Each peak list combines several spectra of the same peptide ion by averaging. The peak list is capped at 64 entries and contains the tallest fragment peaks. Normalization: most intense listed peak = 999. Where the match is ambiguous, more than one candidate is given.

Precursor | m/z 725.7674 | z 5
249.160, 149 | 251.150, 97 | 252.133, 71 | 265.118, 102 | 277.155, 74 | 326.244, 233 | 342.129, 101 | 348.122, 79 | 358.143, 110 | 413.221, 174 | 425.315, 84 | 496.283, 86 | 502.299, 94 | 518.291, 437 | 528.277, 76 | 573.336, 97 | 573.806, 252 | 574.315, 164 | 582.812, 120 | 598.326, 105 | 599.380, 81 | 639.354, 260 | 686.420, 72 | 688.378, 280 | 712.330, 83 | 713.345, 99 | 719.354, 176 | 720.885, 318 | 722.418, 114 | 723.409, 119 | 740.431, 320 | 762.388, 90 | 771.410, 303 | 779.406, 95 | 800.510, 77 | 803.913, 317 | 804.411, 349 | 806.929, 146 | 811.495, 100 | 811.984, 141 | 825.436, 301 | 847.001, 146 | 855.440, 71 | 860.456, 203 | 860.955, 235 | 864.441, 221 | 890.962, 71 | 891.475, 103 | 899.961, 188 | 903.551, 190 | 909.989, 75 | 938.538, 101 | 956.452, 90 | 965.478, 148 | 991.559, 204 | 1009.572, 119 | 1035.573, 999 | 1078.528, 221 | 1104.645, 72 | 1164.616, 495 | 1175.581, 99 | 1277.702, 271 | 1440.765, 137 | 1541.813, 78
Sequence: VILVNSNPATIMTDPEMADATYIEPIHWEVVR 0.99
Modified residues: none
Formula: C162H254N40O50S2
Theoretical neutral mass: 3623.8004 Da
Share of listed intensity explained: 73%
Backbone bonds with an ion: 17 of 31
Species: Escherichia coli
Order taken from the database: V1-L3, N5-N7, P8-T10, I11-D14, P15-E16, P25-I26, E29-R32
Ions assigned:
249.160  int YI-CO
251.150  int IH
265.118  int TY
277.155  int YI
326.244  b3
342.129  int DPE
348.122  int MTD
358.143  int PEM
413.221  y6(2+)
425.315  b4
502.299  y4
518.291  y8(2+)
573.806  y9-H2O(2+)
574.315  y9-H2O(2+) isotope
582.812  y9(2+)
639.354  y10(2+)
688.378  y5
719.354  y18(3+)
720.885  y11(2+)
722.418  b7-H2O
723.409  b7-NH3
740.431  b7
762.388  int PIHWEV
771.410  y12(2+)
806.929  y13(2+)
825.436  y6
855.440  y14-H2O(2+)
864.441  y14(2+)
890.962  y15-H2O(2+)
891.475  y15-H2O(2+) isotope
899.961  y15(2+)
965.478  y16(2+)
991.559  b10-H2O
1009.572  b10
1035.573  y8
1078.528  y18(2+)
1104.645  b11-H2O
1164.616  y9
1277.702  y10
1440.765  y11
1541.813  y12

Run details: The biological source of the sample is Escherichia coli. Peptides were fragmented with HCD.